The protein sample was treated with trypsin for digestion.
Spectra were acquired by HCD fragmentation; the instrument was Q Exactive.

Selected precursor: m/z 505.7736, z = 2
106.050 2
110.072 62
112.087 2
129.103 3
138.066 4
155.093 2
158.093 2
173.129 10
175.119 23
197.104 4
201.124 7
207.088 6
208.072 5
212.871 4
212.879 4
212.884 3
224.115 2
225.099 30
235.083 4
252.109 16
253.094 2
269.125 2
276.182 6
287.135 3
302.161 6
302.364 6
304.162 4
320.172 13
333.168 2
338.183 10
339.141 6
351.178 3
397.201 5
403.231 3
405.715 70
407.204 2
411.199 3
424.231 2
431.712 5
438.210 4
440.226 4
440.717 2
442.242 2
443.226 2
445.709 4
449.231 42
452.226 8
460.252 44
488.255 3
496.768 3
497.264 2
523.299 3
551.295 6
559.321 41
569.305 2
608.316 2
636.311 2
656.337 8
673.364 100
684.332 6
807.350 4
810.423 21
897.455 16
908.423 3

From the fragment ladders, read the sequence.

The precursor is at m/z 505.7736, its charge is 2+, and its neutral mass is 1009.533 Da.

y-ion ladder, read starting at the C-terminus, from H2O plus a proton (19.018):
y1 175.119: +156.101 = R
y2 304.162: +129.043 = E
y3 403.231: +99.069 = V
y4 460.252: +57.021 = G
y5 559.321: +99.069 = V
y6 673.364: +114.043 = N
y7 810.423: +137.059 = H
y8 897.455: +87.032 = S
Taking the last y ion from MH+ leaves 113.08 = L/I

Reading the b ions from the N-terminus, with a proton (1.007) as the start:
b2 201.124: +200.117 = a gap (could be L/I + S, or T + V, in either order)
b3 338.183: +137.059 = H
b4 452.226: +114.043 = N
b5 551.295: +99.069 = V
b6 608.316: +57.021 = G
Interval from the last b ion to the full peptide (MH+ less H2O): 384.21 = a stretch that the mass alone does not identify

The matched peptide reads ISHNVGVER and has a calculated mass of 1009.530 Da. The ladders do not distinguish L from I.

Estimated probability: 99%
Peak labels: 110.072 (imm H) | 112.087 (imm R-NH3) | 158.093 (y1-NH3) | 173.129 (a2) | 175.119 (y1) | 197.104 (SH-CO internal) | 201.124 (b2) | 207.088 (SH-H2O internal) | 224.115 (HN-CO internal) | 225.099 (SH internal) | 252.109 (HN internal) | 287.135 (y2-NH3) | 304.162 (y2) | 320.172 (b3-H2O) | 338.183 (b3) | 339.141 (SHN internal) | 351.178 (HNV internal) | 397.201 (y7-NH3²⁺) | 403.231 (y3) | 405.715 (y7²⁺) | 424.231 (a4) | 438.210 (SHNV internal) | 440.226 (y8-H2O²⁺) | 440.717 (y8-NH3²⁺) | 442.242 (y4-H2O) | 443.226 (y4-NH3) | 449.231 (y8²⁺) | 452.226 (b4) | 460.252 (y4) | 496.768 (p-H2O²⁺) | 497.264 (p-NH3²⁺) | 523.299 (a5) | 551.295 (b5) | 559.321 (y5) | 608.316 (b6) | 656.337 (y6-NH3) | 673.364 (y6) | 810.423 (y7) | 897.455 (y8)